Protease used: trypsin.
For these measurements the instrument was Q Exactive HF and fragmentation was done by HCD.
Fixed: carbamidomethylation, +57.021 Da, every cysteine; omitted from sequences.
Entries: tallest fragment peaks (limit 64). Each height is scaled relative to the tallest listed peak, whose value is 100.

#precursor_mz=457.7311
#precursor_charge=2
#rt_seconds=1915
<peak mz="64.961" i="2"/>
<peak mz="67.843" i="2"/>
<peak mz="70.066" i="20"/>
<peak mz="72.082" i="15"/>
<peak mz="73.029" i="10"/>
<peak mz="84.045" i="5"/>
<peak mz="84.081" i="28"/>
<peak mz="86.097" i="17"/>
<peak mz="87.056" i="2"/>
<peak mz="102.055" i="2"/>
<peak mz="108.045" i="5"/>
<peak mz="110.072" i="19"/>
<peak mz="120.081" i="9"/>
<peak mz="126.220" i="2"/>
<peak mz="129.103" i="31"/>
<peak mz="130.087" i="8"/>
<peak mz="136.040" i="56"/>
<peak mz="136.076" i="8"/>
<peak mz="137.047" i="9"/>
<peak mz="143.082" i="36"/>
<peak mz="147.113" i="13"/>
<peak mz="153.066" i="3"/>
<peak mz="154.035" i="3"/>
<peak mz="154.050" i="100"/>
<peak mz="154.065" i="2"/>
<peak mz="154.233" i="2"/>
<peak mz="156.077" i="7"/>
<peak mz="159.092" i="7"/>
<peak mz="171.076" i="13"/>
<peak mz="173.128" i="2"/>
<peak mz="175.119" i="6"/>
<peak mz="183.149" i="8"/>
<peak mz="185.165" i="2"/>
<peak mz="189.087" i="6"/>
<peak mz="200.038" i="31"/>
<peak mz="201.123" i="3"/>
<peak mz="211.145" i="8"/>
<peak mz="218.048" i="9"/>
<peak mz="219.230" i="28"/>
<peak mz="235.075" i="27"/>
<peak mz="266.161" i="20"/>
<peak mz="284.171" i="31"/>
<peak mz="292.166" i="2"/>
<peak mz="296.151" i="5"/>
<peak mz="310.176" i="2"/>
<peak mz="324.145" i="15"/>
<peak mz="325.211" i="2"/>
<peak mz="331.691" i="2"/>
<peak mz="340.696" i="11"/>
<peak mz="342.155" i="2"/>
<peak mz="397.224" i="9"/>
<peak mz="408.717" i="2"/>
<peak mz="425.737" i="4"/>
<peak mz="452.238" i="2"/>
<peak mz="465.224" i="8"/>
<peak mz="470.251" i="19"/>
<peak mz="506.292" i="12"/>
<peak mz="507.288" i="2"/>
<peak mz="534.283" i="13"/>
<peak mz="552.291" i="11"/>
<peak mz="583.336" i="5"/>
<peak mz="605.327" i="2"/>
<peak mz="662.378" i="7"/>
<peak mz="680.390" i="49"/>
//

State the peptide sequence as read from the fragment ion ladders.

Taking the precursor at m/z 457.7311 with its charge of 2+, we get a neutral mass of 913.448 Da.

Here is the y series, read from the C-terminus and starting from water plus a proton (19.018):
y1 147.113: +128.095 = K
y2 284.171: +137.058 = H
y3 470.251: +186.080 = W
y4 583.336: +113.085 = L/I
y5 680.390: +97.054 = P
From the end of the y ladder to the whole peptide (MH+): 234.06 = a gap that could be M(+15.99) + S

From these steps alone: <234.06>PLWHK. I and L are not distinguished.

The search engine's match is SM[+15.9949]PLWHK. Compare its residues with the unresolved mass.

The gap of 234.06 is SM[+15.9949], calculated 234.067.
Calculated mass 913.448 Da; observed 913.448 Da.

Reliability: high, 99%
Labelled peaks: 70.066 -> immonium P; 84.081 -> immonium K-NH3; 86.097 -> immonium L/I; 110.072 -> immonium H; 129.103 -> y1-H2O; 130.087 -> y1-NH3; 147.113 -> y1; 159.092 -> immonium W; 171.076 -> b2-CH4SO; 235.075 -> b2; 266.161 -> y2-H2O; 284.171 -> y2; 340.696 -> y5^2+; 397.224 -> PLW internal; 452.238 -> y3-H2O; 470.251 -> y3; 534.283 -> PLWH internal; 583.336 -> y4; 680.390 -> y5